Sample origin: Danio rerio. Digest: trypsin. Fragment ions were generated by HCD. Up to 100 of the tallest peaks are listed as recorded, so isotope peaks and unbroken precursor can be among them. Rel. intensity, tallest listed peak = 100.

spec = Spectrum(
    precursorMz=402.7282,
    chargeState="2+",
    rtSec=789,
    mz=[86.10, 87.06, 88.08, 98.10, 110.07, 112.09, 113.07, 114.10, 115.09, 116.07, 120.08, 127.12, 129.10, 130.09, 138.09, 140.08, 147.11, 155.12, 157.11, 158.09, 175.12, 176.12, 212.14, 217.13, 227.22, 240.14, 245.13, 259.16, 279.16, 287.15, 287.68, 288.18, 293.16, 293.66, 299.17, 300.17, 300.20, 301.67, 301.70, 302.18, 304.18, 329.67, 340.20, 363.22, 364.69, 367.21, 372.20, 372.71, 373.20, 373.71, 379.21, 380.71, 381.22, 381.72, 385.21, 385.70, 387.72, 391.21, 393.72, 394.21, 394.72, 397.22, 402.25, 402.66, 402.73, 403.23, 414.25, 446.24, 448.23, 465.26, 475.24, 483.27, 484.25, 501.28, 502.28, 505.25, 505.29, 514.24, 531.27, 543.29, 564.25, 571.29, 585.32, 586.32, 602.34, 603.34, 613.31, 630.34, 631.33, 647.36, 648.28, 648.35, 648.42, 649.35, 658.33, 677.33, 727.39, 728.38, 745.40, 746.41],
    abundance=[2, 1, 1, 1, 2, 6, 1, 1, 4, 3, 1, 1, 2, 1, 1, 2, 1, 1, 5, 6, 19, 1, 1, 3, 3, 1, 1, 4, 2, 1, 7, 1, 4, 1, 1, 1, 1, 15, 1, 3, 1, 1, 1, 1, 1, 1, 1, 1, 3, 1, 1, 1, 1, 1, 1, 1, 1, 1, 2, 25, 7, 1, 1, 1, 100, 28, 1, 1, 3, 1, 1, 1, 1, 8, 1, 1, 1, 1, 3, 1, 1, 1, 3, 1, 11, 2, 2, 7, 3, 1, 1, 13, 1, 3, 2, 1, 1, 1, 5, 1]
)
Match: RFSGT(-h2o)VR
Probability: 0.90
Mods: dehydration on T5
Chemical formula: C35H57N13O9
Mass error: +2.0 ppm
Intensity explained: 73%
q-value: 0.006
Taxon: Danio rerio
Interpreted peaks: 112.09 = Imm-R-NH3, 120.08 = Imm-F, 157.11 = y_1-H2O, 158.09 = y_1-NH3, 175.12 = y_1, 176.12 = y_1 isotope, 240.14 = GT(-h2o)V internal, 287.15 = b_2-NH3, 304.18 = b_2, 340.20 = y_3-NH3, 363.22 = a_3, 373.20 = b_3-H2O, 391.21 = b_3, 393.72 = prec-H2O++, 394.21 = prec-NH3++, 394.72 = prec-NH3++ isotope, 397.22 = y_4-NH3, 402.73 = prec++, 403.23 = prec++ isotope, 414.25 = y_4, 448.23 = b_4, 483.27 = y_5-H2O, 484.25 = y_5-NH3, 501.28 = y_5, 502.28 = y_5 isotope, 514.24 = b_5-NH3, 531.27 = b_5, 602.34 = a_6, 603.34 = a_6 isotope, 613.31 = b_6-NH3, 630.34 = b_6, 631.33 = y_6-NH3, 648.35 = y_6, 649.35 = y_6 isotope